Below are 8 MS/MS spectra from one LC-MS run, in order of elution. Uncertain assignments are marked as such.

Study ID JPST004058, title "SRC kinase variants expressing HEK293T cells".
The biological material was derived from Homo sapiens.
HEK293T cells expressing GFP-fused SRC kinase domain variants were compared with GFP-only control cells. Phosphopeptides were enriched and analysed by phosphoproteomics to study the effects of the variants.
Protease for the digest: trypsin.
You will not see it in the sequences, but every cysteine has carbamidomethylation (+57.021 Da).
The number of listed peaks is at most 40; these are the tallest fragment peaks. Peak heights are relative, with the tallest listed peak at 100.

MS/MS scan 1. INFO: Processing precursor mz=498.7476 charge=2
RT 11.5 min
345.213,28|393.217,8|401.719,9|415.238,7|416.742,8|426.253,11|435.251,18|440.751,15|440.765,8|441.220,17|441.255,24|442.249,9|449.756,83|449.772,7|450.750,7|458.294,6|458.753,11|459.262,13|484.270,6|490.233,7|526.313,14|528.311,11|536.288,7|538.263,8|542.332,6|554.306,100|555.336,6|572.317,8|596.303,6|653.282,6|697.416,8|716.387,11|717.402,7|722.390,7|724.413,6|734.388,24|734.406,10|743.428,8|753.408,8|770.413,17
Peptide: RNS[Phospho]TIPTK [uncertain]; alternatively RNST[Phospho]IPTK [outside chance]; alternatively RNSTIPT[Phospho]K [outside chance]
Assigned peaks for the first candidate:
- y3, 345.213
- y4, 458.294
- b4-H3PO4, 441.220
- b5-H3PO4, 554.306
- precursor-H3PO4^2+, 449.756
- precursor-NH3^2+, 490.233

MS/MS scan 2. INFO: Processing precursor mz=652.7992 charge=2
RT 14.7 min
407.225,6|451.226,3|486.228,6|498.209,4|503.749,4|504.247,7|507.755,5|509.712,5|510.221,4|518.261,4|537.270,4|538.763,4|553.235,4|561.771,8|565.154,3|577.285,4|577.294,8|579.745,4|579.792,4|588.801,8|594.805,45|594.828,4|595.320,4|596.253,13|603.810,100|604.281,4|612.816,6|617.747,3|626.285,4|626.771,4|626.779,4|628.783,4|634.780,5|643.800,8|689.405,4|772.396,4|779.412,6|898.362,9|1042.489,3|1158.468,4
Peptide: LSS[Phospho]SASREPYK [uncertain]; alternatively LSSS[Phospho]ASREPYK [outside chance]; alternatively LSSSAS[Phospho]REPYK [outside chance]
Assigned peaks for the first candidate:
- y3, 407.225
- y6, 779.412
- y10^2+, 596.253
- b8, 898.362
- b9^2+, 498.209
- b10, 1158.468
- b10^2+, 579.745
- y4-H2O, 518.261
- y9-H3PO4^2+, 503.749
- precursor-H3PO4^2+, 603.810
- precursor-H2O^2+, 643.800

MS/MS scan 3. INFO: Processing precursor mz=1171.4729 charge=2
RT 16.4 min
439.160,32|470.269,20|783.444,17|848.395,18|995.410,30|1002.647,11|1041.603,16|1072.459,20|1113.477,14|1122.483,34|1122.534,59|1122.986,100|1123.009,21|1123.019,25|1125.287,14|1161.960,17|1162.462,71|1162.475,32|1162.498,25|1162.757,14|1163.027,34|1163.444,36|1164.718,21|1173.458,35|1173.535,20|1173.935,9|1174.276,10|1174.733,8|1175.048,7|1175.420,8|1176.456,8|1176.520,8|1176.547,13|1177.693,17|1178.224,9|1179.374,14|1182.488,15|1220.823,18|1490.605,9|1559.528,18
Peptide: EKT[Phospho]PSPKEEDEEPES[Phospho]PPEK [uncertain]; alternatively EKTPS[Phospho]PKEEDEEPES[Phospho]PPEK [outside chance]
Assigned peaks for the first candidate:
- y4, 470.269
- b3, 439.160
- b7, 848.395
- precursor-H3PO4^2+, 1122.483
- precursor-H2O^2+, 1162.462

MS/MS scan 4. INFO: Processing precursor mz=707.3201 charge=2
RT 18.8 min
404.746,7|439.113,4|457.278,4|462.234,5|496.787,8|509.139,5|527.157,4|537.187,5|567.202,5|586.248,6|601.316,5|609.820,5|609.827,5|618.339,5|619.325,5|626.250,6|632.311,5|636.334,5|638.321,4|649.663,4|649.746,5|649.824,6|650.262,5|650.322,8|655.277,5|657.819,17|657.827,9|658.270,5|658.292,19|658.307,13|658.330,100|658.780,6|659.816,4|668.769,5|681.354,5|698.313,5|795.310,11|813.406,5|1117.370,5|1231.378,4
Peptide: RRS[Phospho]AEDELAMR [uncertain]
Assigned peaks:
- y5, 619.325
- b6, 795.310
- y5-H2O, 601.316
- precursor-H3PO4^2+, 658.330
- precursor-H2O^2+, 698.313

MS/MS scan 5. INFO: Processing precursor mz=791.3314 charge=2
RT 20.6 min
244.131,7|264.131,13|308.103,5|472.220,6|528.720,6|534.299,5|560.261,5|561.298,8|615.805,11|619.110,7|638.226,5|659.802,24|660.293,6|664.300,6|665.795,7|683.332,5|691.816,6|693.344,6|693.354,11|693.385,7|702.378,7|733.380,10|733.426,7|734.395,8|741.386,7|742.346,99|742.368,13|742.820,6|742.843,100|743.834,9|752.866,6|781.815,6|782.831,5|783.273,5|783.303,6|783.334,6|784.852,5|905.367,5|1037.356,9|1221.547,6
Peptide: TKDS[Phospho]GS[Phospho]ISLQETR [favoured]; alternatively T[Phospho]KDSGS[Phospho]ISLQETR [outside chance]; alternatively T[Phospho]KDS[Phospho]GSISLQETR [outside chance]
Assigned peaks for the first candidate:
- y6, 733.380
- y12-H3PO4^2+, 691.816
- b6-H3PO4, 638.226
- precursor-H3PO4^2+, 742.346
- precursor-NH3^2+, 782.831
- precursor-H3PO4^2+ iso1, 742.843
- precursor-NH3^2+ iso1, 783.334

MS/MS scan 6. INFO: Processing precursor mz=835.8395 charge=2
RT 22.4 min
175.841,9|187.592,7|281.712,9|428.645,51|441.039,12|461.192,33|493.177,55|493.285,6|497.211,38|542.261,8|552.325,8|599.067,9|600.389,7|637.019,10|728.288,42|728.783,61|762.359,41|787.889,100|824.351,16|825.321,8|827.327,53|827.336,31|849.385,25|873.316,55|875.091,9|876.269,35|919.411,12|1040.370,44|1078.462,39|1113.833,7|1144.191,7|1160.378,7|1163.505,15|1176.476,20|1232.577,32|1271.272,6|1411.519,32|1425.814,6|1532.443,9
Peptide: QSFDDNDSEELEDK [probable]
Molecular formula: C67H99N17O33
Explained intensity: 29%
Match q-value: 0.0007
Assigned peaks:
- y6, 762.359
- y7, 849.385
- y9, 1078.462
- y12^2+, 728.288
- y10-NH3, 1176.476
- precursor-NH3^2+, 827.327
- y12^2+ iso1, 728.783

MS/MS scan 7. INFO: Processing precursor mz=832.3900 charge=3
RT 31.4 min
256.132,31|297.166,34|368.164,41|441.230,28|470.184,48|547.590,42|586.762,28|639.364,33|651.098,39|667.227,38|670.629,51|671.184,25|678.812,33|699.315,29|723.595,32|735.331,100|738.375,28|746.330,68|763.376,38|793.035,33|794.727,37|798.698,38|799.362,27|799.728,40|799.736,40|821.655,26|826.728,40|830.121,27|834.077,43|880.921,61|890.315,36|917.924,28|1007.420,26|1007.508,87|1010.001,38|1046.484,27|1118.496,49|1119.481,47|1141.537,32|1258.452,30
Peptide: RGTS[Phospho]PRPPEGGLGYSQLGDDDLK [uncertain]; alternatively RGT[Phospho]SPRPPEGGLGYSQLGDDDLK [outside chance]
Assigned peaks for the first candidate:
- y17^2+, 880.921
- y19^2+, 1007.508
- y21^2+, 1141.537
- b6, 735.331
- b6^2+, 368.164
- b11^2+, 586.762
- b21^2+, 1118.496
- b3-H2O, 297.166
- precursor-H3PO4^3+, 799.728
- precursor-NH3^3+, 826.728

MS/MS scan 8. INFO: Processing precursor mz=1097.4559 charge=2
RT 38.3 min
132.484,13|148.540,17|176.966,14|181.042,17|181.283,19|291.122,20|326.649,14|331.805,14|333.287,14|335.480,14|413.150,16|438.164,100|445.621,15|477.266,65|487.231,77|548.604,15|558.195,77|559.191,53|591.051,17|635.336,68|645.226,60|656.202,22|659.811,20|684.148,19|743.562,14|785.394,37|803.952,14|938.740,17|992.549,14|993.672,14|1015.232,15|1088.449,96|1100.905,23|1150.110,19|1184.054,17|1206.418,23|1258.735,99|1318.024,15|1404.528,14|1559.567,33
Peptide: LSYLSAPGSEYSMYSTDS[Phospho]R [outside chance]; alternatively LSYLSAPGSEYSMYS[Phospho]TDSR [outside chance]; alternatively LSYLSAPGSEYS[Phospho]MYSTDSR [outside chance]; alternatively LSYLSAPGSEYSMYST[Phospho]DSR [outside chance]
Assigned peaks for the first candidate:
- y4, 558.195
- y5, 645.226
- y13, 1559.567
- b4, 477.266
- b6, 635.336
- precursor-H2O^2+, 1088.449